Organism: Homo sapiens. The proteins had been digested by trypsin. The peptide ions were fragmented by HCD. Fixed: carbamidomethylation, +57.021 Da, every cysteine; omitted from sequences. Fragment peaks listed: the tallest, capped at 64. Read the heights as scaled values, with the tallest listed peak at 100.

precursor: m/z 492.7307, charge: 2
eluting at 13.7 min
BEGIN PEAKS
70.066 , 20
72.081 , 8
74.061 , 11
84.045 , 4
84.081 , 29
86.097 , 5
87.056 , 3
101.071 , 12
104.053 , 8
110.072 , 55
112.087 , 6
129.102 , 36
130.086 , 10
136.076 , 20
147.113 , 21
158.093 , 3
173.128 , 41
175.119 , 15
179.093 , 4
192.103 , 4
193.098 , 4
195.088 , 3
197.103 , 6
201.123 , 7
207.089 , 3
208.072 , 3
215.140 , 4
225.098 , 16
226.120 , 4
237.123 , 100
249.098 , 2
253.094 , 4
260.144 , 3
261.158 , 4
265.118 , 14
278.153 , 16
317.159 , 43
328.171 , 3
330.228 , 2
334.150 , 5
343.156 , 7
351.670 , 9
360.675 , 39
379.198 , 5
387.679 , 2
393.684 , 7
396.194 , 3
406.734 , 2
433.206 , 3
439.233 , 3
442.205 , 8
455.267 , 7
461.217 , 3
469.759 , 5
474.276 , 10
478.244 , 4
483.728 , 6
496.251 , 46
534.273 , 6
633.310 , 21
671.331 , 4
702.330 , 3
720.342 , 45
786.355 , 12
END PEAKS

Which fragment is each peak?
175.119 y1, 439.233 y3, 496.251 y4, 633.310 y5, 317.159 y5++, 720.342 y6, 360.675 y6++, 442.205 y7++, 265.118 b2, 158.093 y1-NH3, 478.244 y4-H2O, 702.330 y6-H2O, 351.670 y6-H2O++, 433.206 y7-H2O++, 74.061 a1, 237.123 a2, 483.728 parent-H2O++, 195.088 internal HG, 197.103 internal SH-CO, 207.089 internal SH-H2O, 225.098 internal SH, 110.072 immonium H, 112.087 immonium R-NH3, 136.076 immonium Y

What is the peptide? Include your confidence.
TYSHGTYR - very high

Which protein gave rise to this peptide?
Lysine-specific demethylase RSBN1L (RSBN1L, Q6PCB5), residues 452 to 459.

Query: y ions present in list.
y1, y3, y4, y5, y6 and y7.

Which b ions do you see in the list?
b2.